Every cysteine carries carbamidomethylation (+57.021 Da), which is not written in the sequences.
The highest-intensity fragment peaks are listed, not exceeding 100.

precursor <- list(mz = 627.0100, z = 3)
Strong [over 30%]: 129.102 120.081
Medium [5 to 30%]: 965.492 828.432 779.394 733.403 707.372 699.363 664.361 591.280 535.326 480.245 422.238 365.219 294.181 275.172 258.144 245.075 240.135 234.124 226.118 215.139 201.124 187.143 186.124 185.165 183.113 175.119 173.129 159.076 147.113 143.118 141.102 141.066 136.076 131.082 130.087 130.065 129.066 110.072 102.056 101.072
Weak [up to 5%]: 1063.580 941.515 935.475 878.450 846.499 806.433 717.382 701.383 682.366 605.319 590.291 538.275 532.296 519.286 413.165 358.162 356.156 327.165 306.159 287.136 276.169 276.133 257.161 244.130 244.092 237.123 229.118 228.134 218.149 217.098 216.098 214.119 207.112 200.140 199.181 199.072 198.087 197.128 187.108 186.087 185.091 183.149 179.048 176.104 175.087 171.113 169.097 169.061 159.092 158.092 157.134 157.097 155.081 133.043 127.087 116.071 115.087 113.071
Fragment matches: 147.11 [y1 +K], 218.15 [y2 +A], 365.22 [y3 +F], 183.11 [y3^2+], 480.25 [y4 +N(+0.98)], 707.37 [y6 +VQ], 806.43 [y7 +V], 935.48 [y8 +E], 1063.58 [y9 +K], 532.30 [y9^2+], 159.08 [b2 +TG], 717.38 [b7], 129.10 [y1-18], 130.09 [y1-17], 200.14 [y2-18], 201.12 [y2-17], 591.28 [y5-17], 141.07 [b2-18], 699.36 [b7-18], 131.08 [a2], 101.07 [imm. Q], 102.06 [imm. E], 120.08 [imm. F]
Peptide: TGTDKTLVKEVVQN(+0.98)FAK - high, 98%
PTMs: deamidation on N14
Formula: C83H139N21O28
Precursor mass error: -0.9 ppm
Cleavages seen: 10 of 16
Precursor neutral mass: 1878.008 Da
Stretches of unproven order: T1-G2, T3-L7, V12-Q13

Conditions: The biological material was derived from Homo sapiens. Sample conditions: material: peripheral blood mononuclear cells; treatment: inflammatory stimulation; extract: cytoplasmic protein fraction; method: Q Exactive, shotgun LC-MS/MS. The peptides come from proteins digested with trypsin. MS2 fragmentation method: HCD.